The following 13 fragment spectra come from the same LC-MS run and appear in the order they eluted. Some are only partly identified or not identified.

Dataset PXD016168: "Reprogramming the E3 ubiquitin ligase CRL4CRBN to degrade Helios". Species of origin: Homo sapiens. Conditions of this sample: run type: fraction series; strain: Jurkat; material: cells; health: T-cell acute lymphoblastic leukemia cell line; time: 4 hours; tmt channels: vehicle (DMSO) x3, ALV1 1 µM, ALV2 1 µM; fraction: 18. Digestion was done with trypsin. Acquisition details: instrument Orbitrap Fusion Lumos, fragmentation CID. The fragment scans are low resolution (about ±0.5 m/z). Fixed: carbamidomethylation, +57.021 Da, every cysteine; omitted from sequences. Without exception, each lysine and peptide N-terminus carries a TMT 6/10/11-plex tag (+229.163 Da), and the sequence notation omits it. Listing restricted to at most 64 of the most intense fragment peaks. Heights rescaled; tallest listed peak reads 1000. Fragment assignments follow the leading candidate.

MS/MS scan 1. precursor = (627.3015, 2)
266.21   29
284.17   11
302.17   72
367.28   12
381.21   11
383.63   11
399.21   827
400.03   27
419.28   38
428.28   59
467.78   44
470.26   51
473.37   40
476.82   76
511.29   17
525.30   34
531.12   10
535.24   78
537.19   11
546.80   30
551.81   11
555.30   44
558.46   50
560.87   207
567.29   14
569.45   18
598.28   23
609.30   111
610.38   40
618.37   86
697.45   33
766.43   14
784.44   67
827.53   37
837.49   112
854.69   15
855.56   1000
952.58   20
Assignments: 302.17 y3 +PAD | 399.21 y4 +P | 470.26 y5 +A | 473.37 b3 +GAD | 610.38 b4 +H | 697.45 b5 +S | 784.44 b6 +S | 855.56 b7 +A | 428.28 b7^2 | 952.58 b8 +P | 476.82 b8^2 | 525.30 b9^2 +P | 560.87 b10^2 +A | 766.43 b6-H2O | 837.49 b7-H2O | 827.53 a7 | 618.37 precursor-H2O^2 | 400.03 y4 13C
Best match: GADHSSAPPAD 0.99
Chemical formula: C49[13C]4H81N14[15N]O20
Measured neutral mass: 1252.588 Da

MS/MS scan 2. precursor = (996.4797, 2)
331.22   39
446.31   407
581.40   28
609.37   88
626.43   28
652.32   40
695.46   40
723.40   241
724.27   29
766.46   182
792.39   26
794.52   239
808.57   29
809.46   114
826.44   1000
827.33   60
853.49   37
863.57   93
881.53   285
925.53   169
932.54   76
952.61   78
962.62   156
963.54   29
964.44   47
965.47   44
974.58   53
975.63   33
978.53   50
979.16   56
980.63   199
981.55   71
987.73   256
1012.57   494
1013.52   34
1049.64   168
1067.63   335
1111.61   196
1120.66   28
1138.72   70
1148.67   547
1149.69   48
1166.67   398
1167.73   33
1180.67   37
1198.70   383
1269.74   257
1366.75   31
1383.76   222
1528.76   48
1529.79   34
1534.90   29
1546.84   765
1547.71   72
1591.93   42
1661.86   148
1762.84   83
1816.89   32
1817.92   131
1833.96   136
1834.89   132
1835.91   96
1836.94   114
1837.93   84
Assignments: 826.44 y8 | 925.53 y9 +V | 1012.57 y10 +S | 1111.61 y11 +V | 1198.70 y12 +S | 1269.74 y13 +A | 1383.76 y14 +N | 1546.84 y15 +Y | 1661.86 y16 +D | 331.22 b1 +T | 446.31 b2 +D | 609.37 b3 +Y | 723.40 b4 +N | 794.52 b5 +A | 881.53 b6 +S | 980.63 b7 +V | 1067.63 b8 +S | 1166.67 b9 +V | 1534.90 b13 | 1591.93 b14 +G | 1817.92 b16 +PE | 808.57 y8-H2O | 809.46 y8-NH3 | 1180.67 y12-H2O | 626.43 y13-H2O^2 | 1366.75 y14-NH3 | 1528.76 y15-H2O | 863.57 b6-H2O | 962.62 b7-H2O | 1049.64 b8-H2O | 1148.67 b9-H2O | 581.40 a3 | 695.46 a4 | 766.46 a5 | 853.49 a6 | 952.61 a7 | 1138.72 a9 | 987.73 precursor-H2O^2 | 724.27 b4 13C | 827.33 y8 13C | 981.55 b7 13C | 1013.52 y10 13C | 1167.73 b9 13C | 1547.71 y15 13C
Best match: TDYNASVSVPD[Dehydrated]SSGPER 0.50 / TDYNASVSVPDS[Dehydrated]SGPER 0.25 / TDYNASVSVPDSS[Dehydrated]GPER 0.10 / something unlisted 0.15
Measured neutral mass: 1990.945 Da

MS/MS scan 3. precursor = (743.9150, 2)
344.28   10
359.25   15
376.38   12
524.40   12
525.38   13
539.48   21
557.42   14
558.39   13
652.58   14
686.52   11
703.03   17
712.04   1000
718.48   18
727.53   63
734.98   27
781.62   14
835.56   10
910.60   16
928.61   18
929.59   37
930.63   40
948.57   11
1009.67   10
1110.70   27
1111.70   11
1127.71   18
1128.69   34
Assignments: 376.38 y1 +K | 539.48 y2 +Y | 1110.70 y7 | 948.57 b6 | 930.63 b6-H2O | 734.98 precursor-H2O^2
Best match: M[Oxidation]TVEEIYK 0.90
Chemical formula: C61[13C]8H113N11[15N]2O20S
Measured neutral mass: 1485.815 Da

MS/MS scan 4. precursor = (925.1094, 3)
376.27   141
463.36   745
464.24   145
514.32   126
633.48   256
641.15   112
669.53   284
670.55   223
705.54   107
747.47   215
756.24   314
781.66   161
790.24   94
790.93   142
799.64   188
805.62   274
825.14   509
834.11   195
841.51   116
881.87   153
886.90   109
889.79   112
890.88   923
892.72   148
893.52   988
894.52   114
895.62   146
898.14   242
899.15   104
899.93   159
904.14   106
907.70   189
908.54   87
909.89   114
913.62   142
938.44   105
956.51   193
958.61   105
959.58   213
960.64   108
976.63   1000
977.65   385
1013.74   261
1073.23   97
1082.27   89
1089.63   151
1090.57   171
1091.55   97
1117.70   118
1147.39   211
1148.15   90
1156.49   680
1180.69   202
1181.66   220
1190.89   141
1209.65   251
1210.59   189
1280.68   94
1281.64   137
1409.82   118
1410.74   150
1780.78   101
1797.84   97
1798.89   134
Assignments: 376.27 y1 +K | 463.36 y2 +S | 633.48 y4 +GI | 805.62 y6 +GD | 976.63 y8 +GN | 1089.63 y9 +I | 909.89 y17^2 | 956.51 b6 | 1209.65 b9 +GPV | 1280.68 b10 +A | 1409.82 b11 +E | 705.54 b11^2 | 756.24 b12^2 +T | 799.64 b13^2 +S | 1797.84 b15 +SI | 1013.74 b18^2 +GNG | 1156.49 b21^2 +DGI | 958.61 y8-H2O | 959.58 y8-NH3 | 514.32 b3-H3PO4 | 938.44 b6-H2O | 834.11 b14-H2O^2 | 890.88 b15-H2O^2 | 1090.57 b20-H2O^2 | 1181.66 a9 | 892.72 precursor-H3PO4^3 | 464.24 y2 13C | 960.64 y8-NH3 13C | 977.65 y8 13C | 1210.59 b9 13C | 1798.89 b15 13C
Best match: QSS[Phospho]PSCGPVAETSSIGNGDGISK 0.70 / QS[Phospho]SPSCGPVAETSSIGNGDGISK 0.20 / QSSPS[Phospho]CGPVAETSSIGNGDGISK 0.05
Measured neutral mass: 2772.306 Da

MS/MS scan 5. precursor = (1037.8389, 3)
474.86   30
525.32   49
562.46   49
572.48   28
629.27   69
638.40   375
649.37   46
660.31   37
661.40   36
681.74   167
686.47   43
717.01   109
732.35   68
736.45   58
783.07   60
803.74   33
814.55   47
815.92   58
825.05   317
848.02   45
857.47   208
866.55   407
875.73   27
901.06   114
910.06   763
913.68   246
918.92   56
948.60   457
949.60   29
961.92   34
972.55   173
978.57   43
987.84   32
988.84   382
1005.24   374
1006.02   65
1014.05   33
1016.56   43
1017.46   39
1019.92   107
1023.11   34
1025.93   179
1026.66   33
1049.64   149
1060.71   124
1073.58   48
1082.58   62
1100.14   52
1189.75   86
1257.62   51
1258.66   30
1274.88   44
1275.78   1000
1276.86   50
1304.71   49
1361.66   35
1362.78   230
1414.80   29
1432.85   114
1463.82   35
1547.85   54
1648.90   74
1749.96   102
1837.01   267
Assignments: 562.46 y3 +AS[Formyl]K | 649.37 y4 +S | 736.45 y5 +S | 948.60 y7 +PD | 474.86 y7^2 | 1049.64 y8 +T | 525.32 y8^2 | 1275.78 y10 +PE | 638.40 y10^2 | 1362.78 y11 +S | 1463.82 y12 +T | 783.07 y13^2 +T | 1026.66 y18^2 | 1100.14 y19^2 +F | 686.47 b4 | 814.55 b5 +Q | 913.68 b6 +V | 1060.71 b7 +F | 1189.75 b8 +E | 1304.71 b9 +D | 1361.66 b10 +G | 1432.85 b11 +A | 717.01 b11^2 | 1547.85 b12 +D | 1648.90 b13 +T | 825.05 b13^2 | 1749.96 b14 +T | 875.73 b14^2 | 1837.01 b15 +S | 1082.58 b18^2 +PET | 1257.62 y10-H2O | 1414.80 b11-H2O | 866.55 b14-H2O^2 | 910.06 b15-H2O^2 | 1023.11 b17-H2O^2 | 1073.58 b18-H2O^2 | 681.74 b10^2 or y11^2 | 949.60 y7 13C | 1276.86 y10 13C
Best match: QSQIQVFEDGADTTSPETPDSSAS[Formyl]K 0.70 / QSQIQVFEDGADTTSPETPDSS[Formyl]ASK 0.15 / something unlisted 0.15
Measured neutral mass: 3110.495 Da

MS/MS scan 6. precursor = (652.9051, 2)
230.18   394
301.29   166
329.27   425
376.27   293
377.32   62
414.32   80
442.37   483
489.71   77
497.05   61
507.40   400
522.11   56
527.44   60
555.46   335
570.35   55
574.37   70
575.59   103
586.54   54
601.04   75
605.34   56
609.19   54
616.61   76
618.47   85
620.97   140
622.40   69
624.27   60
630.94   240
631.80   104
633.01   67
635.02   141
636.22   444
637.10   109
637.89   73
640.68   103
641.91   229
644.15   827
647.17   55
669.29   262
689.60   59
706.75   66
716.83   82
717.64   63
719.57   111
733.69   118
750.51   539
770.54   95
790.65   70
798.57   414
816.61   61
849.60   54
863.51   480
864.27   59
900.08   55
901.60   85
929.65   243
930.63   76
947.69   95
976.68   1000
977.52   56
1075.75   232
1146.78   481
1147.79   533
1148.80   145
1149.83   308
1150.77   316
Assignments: 376.27 y1 +K | 507.40 y2 +M | 636.22 y3 +E | 750.51 y4 +N | 863.51 y5 +L | 976.68 y6 +L | 329.27 b1 +V | 442.37 b2 +L | 555.46 b3 +L | 798.57 b5 +NE | 929.65 b6 +M | 618.47 y3-H2O | 301.29 a1 | 414.32 a2 | 527.44 a3 | 770.54 a5 | 901.60 a6 | 644.15 precursor-H2O^2 | 377.32 y1 13C | 637.10 y3 13C | 930.63 b6 13C | 977.52 y6 13C
Best match: VLLNEMK 0.99
Chemical formula: C53[13C]8H107N11[15N]2O15S
Measured neutral mass: 1303.796 Da

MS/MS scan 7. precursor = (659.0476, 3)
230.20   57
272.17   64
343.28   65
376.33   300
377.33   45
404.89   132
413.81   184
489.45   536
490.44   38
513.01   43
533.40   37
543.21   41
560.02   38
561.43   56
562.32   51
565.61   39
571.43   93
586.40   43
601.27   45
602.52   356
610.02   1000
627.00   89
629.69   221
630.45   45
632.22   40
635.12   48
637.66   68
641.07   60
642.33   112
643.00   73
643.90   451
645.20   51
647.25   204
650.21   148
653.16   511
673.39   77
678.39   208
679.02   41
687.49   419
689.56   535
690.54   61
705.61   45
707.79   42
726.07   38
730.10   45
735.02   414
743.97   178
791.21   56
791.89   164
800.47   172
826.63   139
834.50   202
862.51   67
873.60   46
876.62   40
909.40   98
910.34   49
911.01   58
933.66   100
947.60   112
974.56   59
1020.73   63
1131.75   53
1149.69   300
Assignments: 376.33 y1 +K | 489.45 y2 +I | 602.52 y3 +I | 689.56 y4 +S | 826.63 y5 +H | 413.81 y5^2 | 571.43 y8^2 +VSE | 561.43 b3 +FAI | 705.61 b5 +GS | 834.50 b6 +Q[Deamidated] | 933.66 b7 +V | 1020.73 b8 +S | 1149.69 b9 +E | 643.90 b10^2 +H | 743.97 b12^2 +SI | 627.00 y9-H2O^2 | 1131.75 b9-H2O | 678.39 b11-H2O^2 | 735.02 b12-H2O^2 | 533.40 a3 | 687.49 b11^2 or b5-H2O | 653.16 precursor-H2O^3 | 490.44 y2 13C | 690.54 y4 13C
Best match: FAIGSQ[Deamidated]VSEHSIIK 0.95
Chemical formula: C84[13C]8H149N19[15N]2O26
Measured neutral mass: 1974.121 Da

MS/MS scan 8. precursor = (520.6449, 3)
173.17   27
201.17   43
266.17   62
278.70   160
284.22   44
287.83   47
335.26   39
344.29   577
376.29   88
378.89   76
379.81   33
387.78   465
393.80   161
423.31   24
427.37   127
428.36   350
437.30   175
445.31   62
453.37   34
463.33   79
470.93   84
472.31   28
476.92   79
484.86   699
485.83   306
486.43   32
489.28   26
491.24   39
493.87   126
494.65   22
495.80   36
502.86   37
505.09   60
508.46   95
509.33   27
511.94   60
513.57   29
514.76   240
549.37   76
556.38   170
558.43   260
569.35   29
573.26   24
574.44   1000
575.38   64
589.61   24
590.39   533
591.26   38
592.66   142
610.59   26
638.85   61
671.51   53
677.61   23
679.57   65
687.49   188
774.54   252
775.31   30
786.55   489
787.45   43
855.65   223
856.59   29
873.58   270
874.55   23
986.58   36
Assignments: 376.29 y1 +K | 774.54 y5 | 387.78 y5^2 | 873.58 y6 +V | 437.30 y6^2 | 592.66 y9^2 +NVP | 590.39 b3 +FNV | 687.49 b4 +P | 344.29 b4^2 | 786.55 b5 +V | 393.80 b5^2 | 855.65 b6 +S[Dehydrated] | 428.36 b6^2 | 484.86 b7^2 +L | 549.37 b8^2 +E | 574.44 y3-H2O | 514.76 precursor-H2O^3 | 591.26 b3 13C | 787.45 b5 13C | 874.55 y6 13C
Best match: FNVPVS[Dehydrated]LESK 0.40 / FNVPVSLES[Dehydrated]K 0.30 / FNVPVSLE[Dehydrated]SK 0.15
Measured neutral mass: 1558.913 Da

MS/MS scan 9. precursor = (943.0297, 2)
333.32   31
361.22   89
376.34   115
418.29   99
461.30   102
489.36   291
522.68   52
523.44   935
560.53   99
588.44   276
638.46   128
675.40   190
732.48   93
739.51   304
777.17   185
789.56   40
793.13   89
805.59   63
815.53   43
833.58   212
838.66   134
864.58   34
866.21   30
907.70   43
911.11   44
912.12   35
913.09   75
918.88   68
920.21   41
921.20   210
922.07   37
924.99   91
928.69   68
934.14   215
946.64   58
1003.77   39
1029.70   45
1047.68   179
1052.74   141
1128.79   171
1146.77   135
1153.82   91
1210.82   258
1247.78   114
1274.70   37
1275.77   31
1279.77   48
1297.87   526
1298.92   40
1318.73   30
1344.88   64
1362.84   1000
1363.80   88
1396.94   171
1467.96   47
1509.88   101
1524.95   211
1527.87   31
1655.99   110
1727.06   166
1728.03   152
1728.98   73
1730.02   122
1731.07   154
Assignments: 376.34 y1 +K | 523.44 y2 +F | 638.46 y3 +D | 739.51 y4 +T | 838.66 y5 +V | 1052.74 y7 +LT | 1153.82 y8 +T | 1210.82 y9 +G | 1297.87 y10 +S | 1396.94 y11 +V | 1467.96 y12 +A | 1524.95 y13 +G | 361.22 b1 +M | 418.29 b2 +G | 489.36 b3 +A | 588.44 b4 +V | 675.40 b5 +S | 732.48 b6 +G | 833.58 b7 +T | 946.64 b8 +L | 1047.68 b9 +T | 1146.77 b10 +V | 1247.78 b11 +T | 1362.84 b12 +D | 1509.88 b13 +F | 1279.77 y10-H2O | 815.53 b7-H2O | 928.69 b8-H2O | 1029.70 b9-H2O | 1128.79 b10-H2O | 1344.88 b12-H2O | 333.32 a1 | 461.30 a3 | 560.53 a4 | 805.59 a7 | 934.14 precursor-H2O^2 | 1298.92 y10 13C | 1363.80 b12 13C
Best match: MGAVSGTLTVTDFK 0.99
Chemical formula: C78[13C]8H143N17[15N]2O25S
Measured neutral mass: 1884.045 Da

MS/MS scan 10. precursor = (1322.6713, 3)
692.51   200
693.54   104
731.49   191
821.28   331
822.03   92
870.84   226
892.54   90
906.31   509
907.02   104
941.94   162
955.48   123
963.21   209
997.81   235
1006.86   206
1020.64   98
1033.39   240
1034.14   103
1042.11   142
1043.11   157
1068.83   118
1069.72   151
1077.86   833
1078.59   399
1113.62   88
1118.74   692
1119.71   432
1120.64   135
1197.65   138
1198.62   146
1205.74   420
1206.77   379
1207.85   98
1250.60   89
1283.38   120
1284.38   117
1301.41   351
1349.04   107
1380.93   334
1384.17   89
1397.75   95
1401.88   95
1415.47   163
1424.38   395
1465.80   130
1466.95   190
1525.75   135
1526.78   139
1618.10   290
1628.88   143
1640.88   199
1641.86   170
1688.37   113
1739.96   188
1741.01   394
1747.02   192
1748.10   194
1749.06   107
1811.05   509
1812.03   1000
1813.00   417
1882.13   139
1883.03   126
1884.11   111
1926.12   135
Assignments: 692.51 y5 | 892.54 y7 +TV | 1118.74 y9 +PE | 1205.74 y10 +S | 1465.80 y12 +M[Oxidation]I | 1811.05 y15 +PTF | 906.31 y15^2 | 1882.13 y16 +A | 1020.64 y18^2 +SA | 1384.17 y25^2 | 1078.59 y29^3 | 731.49 b5 | 955.48 b7 +SH | 1197.65 b9 +LE | 1397.75 b11 +SL | 1525.75 b12 +Q | 1640.88 b13 +D | 821.28 b13^2 | 1739.96 b14 +V | 963.21 b16^2 +GQ | 1006.86 b17^2 +S | 1042.11 b18^2 +A | 1077.86 b19^2 +A | 1250.60 b22^2 +PTF | 997.81 b17-H2O^2 | 1068.83 b19-H2O^2 or b8 | 693.54 y5 13C | 1119.71 y9 13C | 1206.77 y10 13C | 1526.78 b12 13C | 1641.86 b13 13C | 1883.03 y16 13C
Best match: GISEDSHLESLQDVGQSAAPTFM[Oxidation]ISPETVTGTGK selected as M+2 0.80 / GISEDSHLESLQ[Deamidated]DVGQSAAPTFM[Oxidation]ISPETVTGTGK selected as M+1 0.15 / GISEDSHLESLQDVGQ[Deamidated]SAAPTFM[Oxidation]ISPETVTGTGK selected as M+1 0.05
Measured neutral mass: 3964.992 Da (M+2 peak)

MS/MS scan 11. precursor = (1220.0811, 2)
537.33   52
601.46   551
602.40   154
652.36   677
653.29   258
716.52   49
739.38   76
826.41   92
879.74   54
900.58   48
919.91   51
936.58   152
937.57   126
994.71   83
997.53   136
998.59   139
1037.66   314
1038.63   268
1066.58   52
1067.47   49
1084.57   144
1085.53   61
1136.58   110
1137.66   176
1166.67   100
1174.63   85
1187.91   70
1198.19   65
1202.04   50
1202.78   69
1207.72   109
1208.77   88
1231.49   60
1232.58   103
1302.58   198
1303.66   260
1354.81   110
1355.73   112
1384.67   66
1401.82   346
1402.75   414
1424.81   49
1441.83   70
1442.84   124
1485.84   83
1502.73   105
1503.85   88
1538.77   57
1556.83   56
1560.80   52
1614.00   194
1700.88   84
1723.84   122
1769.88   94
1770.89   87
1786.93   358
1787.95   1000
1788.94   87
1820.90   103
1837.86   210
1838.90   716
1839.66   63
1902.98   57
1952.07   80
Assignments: 601.46 y5 | 716.52 y6 +D | 879.74 y7 +Y | 936.58 y8 +G | 1037.66 y9 +T | 1136.58 y10 +V | 1207.72 y11 +A | 1354.81 y12 +F | 1441.83 y13 +S | 1786.93 y17 | 537.33 b2 +FC | 652.36 b3 +D | 739.38 b4 +S | 826.41 b5 +S | 997.53 b7 +GN | 1084.57 b8 +S | 1231.49 b9 +F | 1302.58 b10 +A | 1401.82 b11 +V | 1502.73 b12 +T | 1837.86 b15 +GYD | 1424.81 y13-NH3 | 1538.77 y14-NH3 | 1769.88 y17-NH3 | 1066.58 b8-H2O | 1384.67 b11-NH3 | 1485.84 b12-NH3 | 1820.90 b15-NH3 | 602.40 y5 13C | 653.29 b3 13C | 1085.53 b8 13C | 1208.77 y11 13C | 1355.73 y12 13C | 1503.85 b12 13C | 1770.89 y17-NH3 13C
Best match: FCDSSGNSFAVTGYDLAEIR selected as M+1 0.70 / FCDSSGN[Deamidated]SFAVTGYDLAEIR 0.30
Measured neutral mass: 2438.148 Da (M+1 peak)

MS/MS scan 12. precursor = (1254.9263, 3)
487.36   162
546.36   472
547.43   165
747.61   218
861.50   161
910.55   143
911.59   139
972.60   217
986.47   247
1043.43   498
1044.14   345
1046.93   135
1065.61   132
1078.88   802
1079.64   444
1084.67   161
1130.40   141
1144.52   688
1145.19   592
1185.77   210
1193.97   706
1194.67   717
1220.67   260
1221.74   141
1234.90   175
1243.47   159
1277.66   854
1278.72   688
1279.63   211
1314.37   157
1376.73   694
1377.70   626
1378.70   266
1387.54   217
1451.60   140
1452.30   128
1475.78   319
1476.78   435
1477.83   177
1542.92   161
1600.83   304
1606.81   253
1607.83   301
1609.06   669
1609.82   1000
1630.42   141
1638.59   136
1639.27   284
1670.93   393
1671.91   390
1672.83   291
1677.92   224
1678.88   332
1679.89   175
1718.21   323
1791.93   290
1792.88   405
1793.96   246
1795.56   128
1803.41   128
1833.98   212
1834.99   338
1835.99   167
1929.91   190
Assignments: 546.36 y6 | 861.50 y9 +AED | 1220.67 y12 +TEE | 1277.66 y13 +G | 1376.73 y14 +V | 1475.78 y15 +V | 1606.81 y16 +M | 1677.92 y17 +A | 1792.88 y18 +N[Deamidated] | 1929.91 y19 +H | 1046.93 y20^2 +Y | 1718.21 y32^2 | 487.36 b3 +VSA | 747.61 b5 +PY | 910.55 b6 +Y | 1084.67 b8 +SS | 1670.93 b13 | 1833.98 b14 +Y | 1043.43 b16^2 +HN[Deamidated] | 1078.88 b17^2 +A | 1144.52 b18^2 +M | 1193.97 b19^2 +V | 1387.54 b23^2 | 1451.60 b24^2 +E | 972.60 y10-H2O | 1234.90 b20-H2O^2 | 1542.92 b26-H2O^2 | 547.43 y6 13C | 1221.74 y12 13C | 1278.72 y13 13C | 1377.70 y14 13C | 1607.83 y16 13C | 1671.91 b13 13C | 1793.96 y18 13C
Best match: VSAPYYSSWGTLEYHN[Deamidated]AMVVGTEEAEDGSAGVR 0.85 / something unlisted 0.15
Chemical formula: C162[13C]4H245N40[15N]O57S
Measured neutral mass: 3761.757 Da

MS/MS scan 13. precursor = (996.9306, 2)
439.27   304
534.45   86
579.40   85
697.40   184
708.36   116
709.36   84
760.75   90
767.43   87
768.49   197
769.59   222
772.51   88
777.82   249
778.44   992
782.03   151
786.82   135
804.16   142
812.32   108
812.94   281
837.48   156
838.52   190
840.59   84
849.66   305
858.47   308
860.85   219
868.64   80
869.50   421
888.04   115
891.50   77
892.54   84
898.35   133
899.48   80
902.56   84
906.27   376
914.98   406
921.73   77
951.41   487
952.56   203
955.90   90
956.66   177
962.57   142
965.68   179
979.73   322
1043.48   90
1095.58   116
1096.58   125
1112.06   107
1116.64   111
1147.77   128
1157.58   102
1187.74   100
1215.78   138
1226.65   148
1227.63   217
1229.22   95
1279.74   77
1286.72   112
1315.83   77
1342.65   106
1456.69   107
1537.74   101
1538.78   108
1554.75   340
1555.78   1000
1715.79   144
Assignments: 439.27 y3 +CLF | 767.43 y6 +DNV | 898.35 y7 +M | 579.40 b3 +SDF | 708.36 b4 +E | 837.48 b5 +E | 951.41 b6 +N | 1095.58 b8 +GS | 1226.65 b9 +M | 1554.75 b12 +DNV | 1537.74 b12-NH3 | 899.48 y7 13C | 952.56 b6 13C | 1538.78 b12-NH3 13C
Best match: SDFEENGSMDNVCLF 0.85 / something unlisted 0.15
Chemical formula: C81[13C]4H126N19[15N]O31S2
Measured neutral mass: 1991.847 Da